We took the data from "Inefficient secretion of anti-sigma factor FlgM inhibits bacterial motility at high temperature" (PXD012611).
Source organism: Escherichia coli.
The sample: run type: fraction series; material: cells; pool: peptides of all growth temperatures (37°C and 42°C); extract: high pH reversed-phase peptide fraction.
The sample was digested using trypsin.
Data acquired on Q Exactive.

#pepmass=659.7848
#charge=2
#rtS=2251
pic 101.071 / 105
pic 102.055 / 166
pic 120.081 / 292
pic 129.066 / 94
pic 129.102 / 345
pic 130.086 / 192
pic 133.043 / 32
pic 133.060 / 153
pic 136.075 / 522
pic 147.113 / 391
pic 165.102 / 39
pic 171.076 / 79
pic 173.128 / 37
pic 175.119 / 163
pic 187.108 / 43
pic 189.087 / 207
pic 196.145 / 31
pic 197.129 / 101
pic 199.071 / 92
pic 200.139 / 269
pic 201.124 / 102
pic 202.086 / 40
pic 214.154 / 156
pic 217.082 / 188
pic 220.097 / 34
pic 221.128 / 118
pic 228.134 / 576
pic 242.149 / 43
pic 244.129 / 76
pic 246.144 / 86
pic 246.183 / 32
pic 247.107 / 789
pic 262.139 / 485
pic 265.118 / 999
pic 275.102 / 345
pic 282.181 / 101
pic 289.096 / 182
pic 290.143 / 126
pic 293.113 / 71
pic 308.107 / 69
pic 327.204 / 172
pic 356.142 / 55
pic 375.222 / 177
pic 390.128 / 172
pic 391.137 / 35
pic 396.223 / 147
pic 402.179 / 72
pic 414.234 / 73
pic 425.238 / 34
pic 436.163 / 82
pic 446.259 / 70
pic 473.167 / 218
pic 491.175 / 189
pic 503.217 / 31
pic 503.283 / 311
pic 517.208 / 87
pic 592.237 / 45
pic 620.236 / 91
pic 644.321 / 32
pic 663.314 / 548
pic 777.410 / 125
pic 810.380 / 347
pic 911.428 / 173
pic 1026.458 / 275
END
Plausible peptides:
- EYDTFC(cam)GAIDK	0.99
Mods: carbamidomethylation on C6; Formula: C57H83N13O21S; Error: +0.2 ppm; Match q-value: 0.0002; Protein's organism: Escherichia coli; Neutral mass: 1317.555 Da
What each peak is: 101.071 internal GA-CO; 102.055 a1; 120.081 imm. F; 129.066 internal GA; 129.102 y1-H2O; 130.086 y1-NH3; 133.043 imm. C(cam); 136.075 imm. Y; 147.113 y1; 189.087 internal DT-CO; 199.071 internal DT-H2O; 217.082 internal DT; 242.149 internal GAI; 244.129 y2-H2O; 262.139 y2; 265.118 a2; 275.102 b2-H2O; 289.096 internal C(cam)GA; 293.113 b2; 308.107 internal FC(cam); 375.222 y3; 390.128 b3-H2O; 402.179 internal C(cam)GAI; 436.163 internal FC(cam)GA; 446.259 y4; 491.175 b4-H2O; 503.283 y5; 663.314 y6; 810.380 y7; 911.428 y8; 1026.458 y9